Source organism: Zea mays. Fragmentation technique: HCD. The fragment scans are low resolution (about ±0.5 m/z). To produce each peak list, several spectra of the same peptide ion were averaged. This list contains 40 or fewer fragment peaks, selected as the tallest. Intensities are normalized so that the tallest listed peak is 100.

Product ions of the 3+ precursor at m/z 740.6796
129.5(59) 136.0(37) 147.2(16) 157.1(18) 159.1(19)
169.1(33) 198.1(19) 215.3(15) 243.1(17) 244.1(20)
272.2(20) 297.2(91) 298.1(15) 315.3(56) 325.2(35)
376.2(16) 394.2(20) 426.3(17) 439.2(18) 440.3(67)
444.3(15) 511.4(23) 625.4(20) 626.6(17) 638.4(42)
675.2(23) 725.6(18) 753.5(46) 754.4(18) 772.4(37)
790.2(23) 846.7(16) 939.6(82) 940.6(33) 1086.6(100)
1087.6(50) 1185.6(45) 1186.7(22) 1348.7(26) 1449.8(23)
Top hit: EGGVDAIETYVFWN[Deamidated]GHEPAK
Confidence: high
Modified residues: deamidation on N14
Molecular formula: C101H142N24O33
Theoretical neutral mass: 2219.0171 Da
Matched intensity: 76%
Cleavages seen: 12 of 19
Order not fixed by the main ion series: E1-G3, V4-A6, F12-W13, G15-H16, P18-A19
Explained peaks:
147.2,y1
315.3,y3
444.3,y4
638.4,y6
753.5,y7
1086.6,y9
1185.6,y10
1348.7,y11
675.2,y11^2
1449.8,y12
790.2,y13^2
846.7,y14^2
244.1,b3
297.2,y3-18
426.3,y4-18
169.1,b2-18
325.2,b4-18
440.3,b5-18
511.4,b6-18
625.4,b7-17
725.6,y12^2 or b13-18^2
939.6,y8 or y16^2
136.0,Y immonium
159.1,W immonium
754.4,y7 isotope
1087.6,y9 isotope
1186.7,y10 isotope